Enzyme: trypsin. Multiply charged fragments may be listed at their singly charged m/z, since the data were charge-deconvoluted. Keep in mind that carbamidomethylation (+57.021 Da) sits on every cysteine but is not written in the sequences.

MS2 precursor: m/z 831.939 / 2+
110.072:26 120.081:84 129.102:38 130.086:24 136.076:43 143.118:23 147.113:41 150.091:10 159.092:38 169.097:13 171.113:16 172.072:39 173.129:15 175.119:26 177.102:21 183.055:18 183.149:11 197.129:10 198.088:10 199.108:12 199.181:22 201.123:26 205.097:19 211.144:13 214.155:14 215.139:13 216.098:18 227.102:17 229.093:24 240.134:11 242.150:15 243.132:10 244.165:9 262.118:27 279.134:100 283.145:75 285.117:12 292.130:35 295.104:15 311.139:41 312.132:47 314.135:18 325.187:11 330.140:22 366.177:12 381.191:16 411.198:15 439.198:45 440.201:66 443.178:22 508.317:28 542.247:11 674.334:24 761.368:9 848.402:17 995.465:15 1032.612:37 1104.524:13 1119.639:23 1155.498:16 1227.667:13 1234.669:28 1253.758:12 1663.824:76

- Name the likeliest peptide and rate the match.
  NGGTVDSPLNTVTFLK
Assignment confidence: very high, 99%
Next best: none

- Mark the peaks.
  m/z 147.113: y(1)
m/z 508.317: y(4)
m/z 1032.612: y(9)
m/z 1119.639: y(10)
m/z 1234.669: y(11)
m/z 172.072: b(2)
m/z 229.093: b(3)
m/z 330.140: b(4)
m/z 129.102: y(1)-H2O
m/z 130.086: y(1)-NH3
m/z 312.132: b(4)-H2O
m/z 411.198: b(5)-H2O
m/z 198.088: GGT-H2O internal
m/z 216.098: GGT internal
m/z 325.187: PLN internal
m/z 120.081: imm. F

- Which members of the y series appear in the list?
  y1, y4, y9, y10 and y11.

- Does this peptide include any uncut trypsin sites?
  None.

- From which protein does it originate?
  Acyl-coenzyme A oxidase (LOC118266912, A0A9R0D114, Spodoptera frugiperda), residues 475 to 490; the same sequence is also encoded elsewhere (other genes: 1).